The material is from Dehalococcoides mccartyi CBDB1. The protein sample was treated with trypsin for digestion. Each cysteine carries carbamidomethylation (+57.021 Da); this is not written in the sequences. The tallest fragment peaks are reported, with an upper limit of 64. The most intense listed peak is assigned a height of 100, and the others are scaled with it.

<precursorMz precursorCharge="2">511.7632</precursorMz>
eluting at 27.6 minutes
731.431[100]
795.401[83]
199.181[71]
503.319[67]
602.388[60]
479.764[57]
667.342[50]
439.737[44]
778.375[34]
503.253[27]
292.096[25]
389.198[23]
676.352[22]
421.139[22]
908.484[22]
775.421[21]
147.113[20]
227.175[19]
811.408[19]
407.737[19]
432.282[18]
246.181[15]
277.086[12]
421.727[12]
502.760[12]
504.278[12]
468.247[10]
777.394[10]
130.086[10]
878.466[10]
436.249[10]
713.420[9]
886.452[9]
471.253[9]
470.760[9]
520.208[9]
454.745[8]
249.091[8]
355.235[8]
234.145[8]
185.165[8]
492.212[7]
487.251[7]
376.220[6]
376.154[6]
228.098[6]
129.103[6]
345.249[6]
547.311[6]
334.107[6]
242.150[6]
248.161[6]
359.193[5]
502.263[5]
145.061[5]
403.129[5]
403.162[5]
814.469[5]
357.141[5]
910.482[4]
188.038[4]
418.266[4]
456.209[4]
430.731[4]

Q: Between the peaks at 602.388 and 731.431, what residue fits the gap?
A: The gap comes to 129.043. The residue that fits is glutamate (E), residue mass 129.043.

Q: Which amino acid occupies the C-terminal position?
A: Lysine [K].

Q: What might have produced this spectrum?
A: SGM[+15.9949]EVASVVK
Confidence: very strong, 99%

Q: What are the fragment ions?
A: 147.113: y_1, 246.181: y_2, 345.249: y_3, 432.282: y_4, 503.319: y_5, 602.388: y_6, 731.431: y_7, 878.466: y_8, 439.737: y_8++, 468.247: y_9++, 145.061: b_2, 292.096: b_3, 421.139: b_4, 520.208: b_5, 129.103: y_1-H2O, 130.086: y_1-NH3, 713.420: y_7-H2O, 814.469: y_8-CH4SO, 407.737: y_8-CH4SO++, 430.731: y_8-H2O++, 436.249: y_9-CH4SO++, 228.098: b_3-CH4SO, 357.141: b_4-CH4SO, 403.129: b_4-H2O, 456.209: b_5-CH4SO, 492.212: a_5, 479.764: prec-CH4SO++, 502.760: prec-H2O++, 503.253: prec-NH3++, 249.091: internal-M[+15.9949]E-CO, 277.086: internal-M[+15.9949]E, 334.107: internal-GM[+15.9949]E, 376.154: internal-M[+15.9949]EV
Likely co-fragmented peptide: LLQYQQTK/2 at m/z 511.29, with 227.175: b_2, 248.161: y_2, 355.235: b_3, 376.220: y_3, 504.278: y_4, 667.342: y_5, 795.401: y_6, 908.484: y_7